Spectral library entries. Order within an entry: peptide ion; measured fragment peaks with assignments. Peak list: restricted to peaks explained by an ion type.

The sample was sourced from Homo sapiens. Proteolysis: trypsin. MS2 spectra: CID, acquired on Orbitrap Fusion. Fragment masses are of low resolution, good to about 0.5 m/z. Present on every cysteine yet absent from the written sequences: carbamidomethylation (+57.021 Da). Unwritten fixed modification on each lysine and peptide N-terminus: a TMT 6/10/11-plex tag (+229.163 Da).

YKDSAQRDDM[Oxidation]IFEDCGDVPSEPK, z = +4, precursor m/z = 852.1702
376.24 3 [y1]
393.84 20 [y5^2+]
433.48 7 [b3^2+]
473.36 20 [y2]
474.44 5 [y2 13C]
602.46 2 [y3]
689.42 5 [y4]
690.58 2 [y4 13C]
712.01 4 [b8^2+]
730.51 12 [b14^3+]
786.35 52 [y5]
787.41 18 [y5 13C]
841.27 29 [b17^3+]
874.46 100 [b18^3+]
899.39 2 [b11^2+]
972.70 11 [b21-18^3+ or b12^2+]
978.82 33 [b21^3+]
1095.33 6 [b14^2+]
1261.56 16 [b17^2+]
ID confidence: confident